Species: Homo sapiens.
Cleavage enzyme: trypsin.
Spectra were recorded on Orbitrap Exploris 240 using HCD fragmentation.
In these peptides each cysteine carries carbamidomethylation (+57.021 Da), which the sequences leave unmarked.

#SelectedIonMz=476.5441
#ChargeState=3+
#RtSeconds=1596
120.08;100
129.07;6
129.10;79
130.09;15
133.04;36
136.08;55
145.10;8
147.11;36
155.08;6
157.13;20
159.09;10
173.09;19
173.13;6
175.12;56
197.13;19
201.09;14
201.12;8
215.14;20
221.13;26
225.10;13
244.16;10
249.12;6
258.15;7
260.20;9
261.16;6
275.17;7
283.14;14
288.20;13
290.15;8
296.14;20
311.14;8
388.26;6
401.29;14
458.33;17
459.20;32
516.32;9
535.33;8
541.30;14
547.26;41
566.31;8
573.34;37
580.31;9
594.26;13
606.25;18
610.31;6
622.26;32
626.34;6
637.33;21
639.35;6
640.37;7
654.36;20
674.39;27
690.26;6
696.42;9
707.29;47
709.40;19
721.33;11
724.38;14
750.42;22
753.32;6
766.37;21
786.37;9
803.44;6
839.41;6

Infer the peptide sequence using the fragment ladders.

The precursor sits at m/z 476.5441 with charge 3+, so the neutral mass is 1426.610 Da.

y ions, from the C-terminus, starting at water plus a proton (19.018):
y1 175.12: +156.10 = R
y2 290.15: +115.03 = D
y4 547.26: +257.11 = a gap, perhaps A + W, or E + Q
y5 707.29: +160.03 = C(+57.02)
Remaining mass between the last y ion and MH+: 720.33 = an unassigned stretch

From the N-terminus, the b series, with one proton (1.007) as its origin:
b2 225.10: +224.09 = a gap, perhaps H + S
b3 296.14: +71.04 = A
b4 459.20: +163.06 = Y
b5 622.26: +163.06 = Y
b6 721.33: +99.07 = V

Putting the steps together: <gap 224.09>AYYVC<gap 257.11>DR. This is not a full sequence.

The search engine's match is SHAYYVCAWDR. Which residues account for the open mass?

SH accounts for the 224.09 gap (calc. 224.091).
AW accounts for the 257.11 gap (calc. 257.116).
The peptide's calculated mass is 1426.609 Da.

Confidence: very strong
Peak labels: y1 175.12; imm. Y 136.08; y5 707.29; y4 547.26; imm. C(cam) 133.04; b4 459.20; b5 622.26; b3 296.14; a5 594.26; b2 225.10; b6 721.33; imm. W 159.09; y2 290.15; y5-NH3 690.26